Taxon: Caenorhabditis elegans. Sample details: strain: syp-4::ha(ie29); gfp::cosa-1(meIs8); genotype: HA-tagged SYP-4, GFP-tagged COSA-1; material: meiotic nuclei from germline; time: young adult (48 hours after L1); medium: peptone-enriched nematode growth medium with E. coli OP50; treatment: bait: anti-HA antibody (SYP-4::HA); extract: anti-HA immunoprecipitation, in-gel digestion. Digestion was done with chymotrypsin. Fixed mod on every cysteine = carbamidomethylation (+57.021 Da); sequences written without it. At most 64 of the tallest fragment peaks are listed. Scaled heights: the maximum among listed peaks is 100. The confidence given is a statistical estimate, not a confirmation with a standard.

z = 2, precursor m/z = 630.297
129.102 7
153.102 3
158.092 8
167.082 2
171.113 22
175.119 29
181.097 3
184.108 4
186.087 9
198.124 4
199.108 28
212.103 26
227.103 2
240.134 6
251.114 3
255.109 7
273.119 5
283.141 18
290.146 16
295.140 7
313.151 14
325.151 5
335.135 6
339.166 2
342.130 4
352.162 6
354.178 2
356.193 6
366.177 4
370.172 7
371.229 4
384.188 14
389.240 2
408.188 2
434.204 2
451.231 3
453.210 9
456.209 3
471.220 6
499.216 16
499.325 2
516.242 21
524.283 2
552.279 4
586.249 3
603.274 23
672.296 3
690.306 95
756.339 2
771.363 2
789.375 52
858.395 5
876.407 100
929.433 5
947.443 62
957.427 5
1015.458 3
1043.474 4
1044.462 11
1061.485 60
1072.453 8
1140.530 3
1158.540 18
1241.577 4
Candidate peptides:
- TPNASVSSPEDR, 0.99
Modified residues: none
Formula: C50H82N16O22
Calculated mass: 1258.5790 Da
Bonds covered: 10 of 11
Source protein: Trifunctional enzyme subunit alpha, mitochondrial (ech-1.2, Q9GYT0)
Position in protein: 680-691
Taxon: Caenorhabditis elegans
Measured neutral mass: 1258.579 Da
Residues the ladder does not order: P9-E10
Fragment annotation:
175.12 y1
290.15 y2
516.24 y4
603.27 y5
690.31 y6
789.38 y7
876.41 y8
947.44 y9
1061.49 y10
1158.54 y11
199.11 b2
313.15 b3
384.19 b4
471.22 b5
158.09 y1-NH3
273.12 y2-NH3
499.22 y4-NH3
586.25 y5-NH3
672.30 y6-H2O
771.36 y7-H2O
858.40 y8-H2O
929.43 y9-H2O
1043.47 y10-H2O
1044.46 y10-NH3
1140.53 y11-H2O
181.10 b2-H2O
295.14 b3-H2O
366.18 b4-H2O
453.21 b5-H2O
552.28 b6-H2O
171.11 a2
356.19 a4
184.11 int. PN-CO
186.09 int. NA
212.10 int. PN
227.10 int. PE
283.14 int. PNA
342.13 int. PED
370.17 int. PNAS